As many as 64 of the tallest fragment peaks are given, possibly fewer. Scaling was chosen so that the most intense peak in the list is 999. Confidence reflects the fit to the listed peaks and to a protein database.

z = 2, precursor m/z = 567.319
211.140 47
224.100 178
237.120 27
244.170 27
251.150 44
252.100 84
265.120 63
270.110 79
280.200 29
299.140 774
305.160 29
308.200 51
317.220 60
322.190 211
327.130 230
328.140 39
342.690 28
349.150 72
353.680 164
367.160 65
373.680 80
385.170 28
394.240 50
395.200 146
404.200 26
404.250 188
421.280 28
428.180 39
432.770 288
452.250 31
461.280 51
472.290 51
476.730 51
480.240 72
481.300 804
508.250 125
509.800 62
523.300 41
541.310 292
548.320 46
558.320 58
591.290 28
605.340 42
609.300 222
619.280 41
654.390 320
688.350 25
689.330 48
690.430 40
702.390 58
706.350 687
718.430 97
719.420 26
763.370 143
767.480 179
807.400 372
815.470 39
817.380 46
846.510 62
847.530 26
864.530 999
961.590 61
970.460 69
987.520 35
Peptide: N(+0.98)GPPIIHSGIK (prob. 99%)
PTMs: deamidation on N1
Elemental formula: C51H84N14O15
Calculated monoisotopic mass: 1132.6241 Da
Explained intensity: 48%
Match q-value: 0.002
From protein: Uricase (Uox, P09118)
Position in protein: 148-158
Organism: Rattus norvegicus
Precursor neutral mass: 1132.623 Da
Stretches of unproven order: G9-I10
Ions assigned:
251.150: int IH
252.100: b3-H2O
270.110: b3
317.220: y3
349.150: b4-H2O
367.160: b4
404.250: y4
421.280: int PPII
432.770: y8^2
452.250: a5
472.290: y9-H2O^2
480.240: b5
481.300: y9^2
509.800: y10^2
523.300: y5-H2O
541.310: y5
548.320: int PIIHS
558.320: precursor-H2O^2
605.340: int PIIHSG
654.390: y6
767.480: y7
846.510: y8-H2O
864.530: y8
961.590: y9
987.520: b10

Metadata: The sample was obtained from Rattus norvegicus. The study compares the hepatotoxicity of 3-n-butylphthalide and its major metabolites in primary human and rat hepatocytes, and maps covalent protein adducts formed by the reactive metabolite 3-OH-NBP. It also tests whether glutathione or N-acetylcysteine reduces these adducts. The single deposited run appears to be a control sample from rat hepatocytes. enzyme=trypsin. The spectra were recorded on Q Exactive HF-X.